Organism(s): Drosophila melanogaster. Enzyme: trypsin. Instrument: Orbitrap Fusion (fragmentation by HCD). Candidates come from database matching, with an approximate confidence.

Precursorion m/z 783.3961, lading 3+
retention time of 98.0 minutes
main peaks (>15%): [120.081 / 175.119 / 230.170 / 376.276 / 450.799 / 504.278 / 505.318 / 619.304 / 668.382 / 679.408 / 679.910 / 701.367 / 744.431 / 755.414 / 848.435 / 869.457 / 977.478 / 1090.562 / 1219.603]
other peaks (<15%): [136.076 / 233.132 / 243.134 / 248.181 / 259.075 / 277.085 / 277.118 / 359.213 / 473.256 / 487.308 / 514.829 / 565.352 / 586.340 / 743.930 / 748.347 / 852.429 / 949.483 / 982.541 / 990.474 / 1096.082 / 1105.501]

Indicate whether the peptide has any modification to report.
Yes, list a TMT 6/10/11-plex tag on the N-terminus, oxidation on M9 and a TMT 6/10/11-plex tag on K15.

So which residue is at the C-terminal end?
Lysine, symbol K.

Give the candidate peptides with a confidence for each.
[+229.1629]-ENLDFELEM[+15.9949]LNSYEK[+229.1629] 99%

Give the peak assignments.
Imm-F at 120.081, Imm-Y at 136.076, whole tag at 230.170, internal EL at 243.134, internal EM[+15.9949]-18 at 259.075, internal EM[+15.9949] at 277.085, internal FE at 277.118, b1 at 359.213, y1 at 376.276, b2 at 473.256, y2-18 at 487.308, y2 at 505.318, b3 at 586.340, y3 at 668.382, b4 at 701.367, y4 at 755.414, b5 at 848.435, y5-17 at 852.429, y5 at 869.457, a6 at 949.483, b6 at 977.478, y6 at 982.541, b7 at 1090.562, b8 at 1219.603
Another precursor seems to contribute: [+229.1629]-AK[+229.1629]LEQTLDELEDSLER (3+, m/z 783.10): y1 at 175.119, y4 at 504.278, y5 at 619.304, y6 at 748.347, y8 at 990.474, y9 at 1105.501